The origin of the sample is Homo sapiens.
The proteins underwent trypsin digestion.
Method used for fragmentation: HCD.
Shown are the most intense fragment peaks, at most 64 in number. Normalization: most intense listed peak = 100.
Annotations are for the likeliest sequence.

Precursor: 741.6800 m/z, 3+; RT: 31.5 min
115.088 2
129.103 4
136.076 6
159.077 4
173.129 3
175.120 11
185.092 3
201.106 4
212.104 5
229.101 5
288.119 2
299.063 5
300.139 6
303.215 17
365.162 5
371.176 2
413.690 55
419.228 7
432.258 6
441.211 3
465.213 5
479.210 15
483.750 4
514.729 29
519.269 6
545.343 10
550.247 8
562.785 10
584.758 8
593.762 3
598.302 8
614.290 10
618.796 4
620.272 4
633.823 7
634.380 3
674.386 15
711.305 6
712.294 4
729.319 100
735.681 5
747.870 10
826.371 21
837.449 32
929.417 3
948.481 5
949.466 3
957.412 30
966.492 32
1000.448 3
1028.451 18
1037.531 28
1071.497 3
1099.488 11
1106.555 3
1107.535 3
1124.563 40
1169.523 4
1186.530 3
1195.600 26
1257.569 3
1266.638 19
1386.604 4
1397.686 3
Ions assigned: 729.319 = b6; 413.690 = b7^2; 1124.563 = y9; 966.492 = y7; 837.449 = y6; 957.412 = b8; 514.729 = b9^2; 1037.531 = y8; 1195.600 = y10; 826.371 = b7; 1266.638 = y11; 1028.451 = b9; 303.215 = y2; 674.386 = y5; 479.210 = b8^2; 175.120 = y1; 1099.488 = b10; 614.290 = b5; 747.870 = y13^2; 562.785 = y9^2; 545.343 = y4; 550.247 = b10^2; 584.758 = b11-18^2; 598.302 = y10^2; 633.823 = y11^2; 419.228 = y6^2; 300.139 = internal PMA; 519.269 = y8^2; 136.076 = imm. Y; 711.305 = b6-18; 432.258 = y3; 735.681 = prec-18^3; 229.101 = internal PM; 948.481 = y7-18; 365.162 = b6^2; 201.106 = internal PM-28; 712.294 = b6-17; 483.750 = y7^2; 1386.604 = b13; 159.077 = internal AS; 620.272 = b12-18^2; 929.417 = a8; 593.762 = b11^2; 1257.569 = b12; 949.466 = y7-17; 1107.535 = y9-17; 1000.448 = a9; 1186.530 = b11; 1106.555 = y9-18; 1397.686 = y12; 1071.497 = a10; 288.119 = internal SAE; 371.176 = internal PMAA
Plausible peptides: {"RNEDVDPMAASAEYELEKR": "probable"}
PTMs: none | Elemental formula: C92H147N27O35S | Protein: Neurabin-2 (PPP1R9B, Q96SB3) | Location: 470-488 | Protein's organism: Homo sapiens | Measured neutral mass: 2222.018 Da | Residues the ladder does not order: R1-V5